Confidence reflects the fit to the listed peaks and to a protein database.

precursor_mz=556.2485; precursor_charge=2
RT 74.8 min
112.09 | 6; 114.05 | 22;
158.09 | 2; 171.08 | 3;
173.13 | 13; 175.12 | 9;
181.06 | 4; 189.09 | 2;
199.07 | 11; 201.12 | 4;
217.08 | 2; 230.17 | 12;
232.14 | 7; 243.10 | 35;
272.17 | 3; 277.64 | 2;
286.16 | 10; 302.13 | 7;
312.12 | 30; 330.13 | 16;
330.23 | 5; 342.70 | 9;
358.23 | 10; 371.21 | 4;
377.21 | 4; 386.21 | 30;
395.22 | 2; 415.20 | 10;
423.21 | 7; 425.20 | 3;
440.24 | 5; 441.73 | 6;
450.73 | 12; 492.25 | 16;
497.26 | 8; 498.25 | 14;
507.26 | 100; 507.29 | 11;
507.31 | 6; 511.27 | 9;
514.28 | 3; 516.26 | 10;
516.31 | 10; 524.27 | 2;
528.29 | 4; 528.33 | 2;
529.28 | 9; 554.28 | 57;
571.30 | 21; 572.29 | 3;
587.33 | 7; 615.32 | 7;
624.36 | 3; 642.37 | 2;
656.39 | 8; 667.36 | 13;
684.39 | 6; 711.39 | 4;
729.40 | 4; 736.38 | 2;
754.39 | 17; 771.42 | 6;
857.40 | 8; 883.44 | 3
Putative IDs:
1. [Acetyl]-AESLGGS[Phospho]RGR 0.99
PTMs: acetylation on the N-terminus and phosphorylation on S7
Molecular formula: C40H71N16O19P
Theoretical neutral mass: 1110.4819 Da
Precursor error: +0.5 ppm
Matched intensity: 54%
Backbone bonds with an ion: 5 of 9
Protein's organism: Chlamydomonas reinhardtii
Order not fixed by the main ion series: L4-R8
Explained peaks:
112.09	imm(R-17)
114.05	b1
158.09	y1-17
173.13	internal SL-28
175.12	y1
189.09	internal ES-28
199.07	internal ES-18
201.12	internal SL
217.08	internal ES
232.14	y2
243.10	b2
286.16	y6-98(2+)
302.13	a3
312.12	b3-18
330.13	b3
342.70	y7-98(2+)
386.21	y8-98(2+)
425.20	b4-18
450.73	y9-98(2+)
507.26	prec-98(2+)
514.28	y5-98
571.30	y6-98
684.39	y7-98
771.42	y8-98

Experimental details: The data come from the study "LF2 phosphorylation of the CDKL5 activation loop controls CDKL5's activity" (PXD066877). The sample was sourced from Chlamydomonas reinhardtii. Experimental condition: method: TMT 6-plex, Q Exactive Plus. Proteolysis: trypsin. The fragmentation method was HCD.